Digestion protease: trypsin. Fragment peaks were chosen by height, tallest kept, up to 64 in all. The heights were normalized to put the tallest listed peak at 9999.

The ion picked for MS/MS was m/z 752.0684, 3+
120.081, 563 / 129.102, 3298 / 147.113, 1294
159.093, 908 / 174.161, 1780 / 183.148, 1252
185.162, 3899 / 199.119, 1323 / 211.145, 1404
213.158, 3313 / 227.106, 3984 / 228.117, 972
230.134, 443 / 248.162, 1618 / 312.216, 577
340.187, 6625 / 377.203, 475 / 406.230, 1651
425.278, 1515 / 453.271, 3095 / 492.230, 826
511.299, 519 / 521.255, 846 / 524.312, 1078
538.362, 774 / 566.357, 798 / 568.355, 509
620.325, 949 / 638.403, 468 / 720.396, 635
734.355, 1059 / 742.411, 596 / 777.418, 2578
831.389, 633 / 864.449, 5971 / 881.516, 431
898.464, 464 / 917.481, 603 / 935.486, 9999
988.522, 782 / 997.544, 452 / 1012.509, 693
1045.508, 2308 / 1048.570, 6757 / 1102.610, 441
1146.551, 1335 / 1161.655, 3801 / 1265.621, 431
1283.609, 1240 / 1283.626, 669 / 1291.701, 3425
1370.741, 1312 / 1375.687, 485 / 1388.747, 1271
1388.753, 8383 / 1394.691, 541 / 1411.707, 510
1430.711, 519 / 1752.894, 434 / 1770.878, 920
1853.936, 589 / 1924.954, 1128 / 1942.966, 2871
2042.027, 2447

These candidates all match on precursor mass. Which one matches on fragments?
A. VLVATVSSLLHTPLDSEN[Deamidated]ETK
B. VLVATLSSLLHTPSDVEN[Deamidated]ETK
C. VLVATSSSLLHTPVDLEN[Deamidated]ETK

Answer: C, VLVATSSSLLHTPVDLEN[Deamidated]ETK.

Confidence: very high, 99%
Identified fragments:
147.113: y1
248.162: y2
377.203: y3
492.230: y4
734.355: y6
1045.508: y9
1146.551: y10
1283.609: y11
1770.878: y16
1942.966: y18
2042.027: y19
213.158: b2
129.102: y1-H2O
1924.954: y18-H2O
1012.509: y19-H2O²⁺
185.162: a2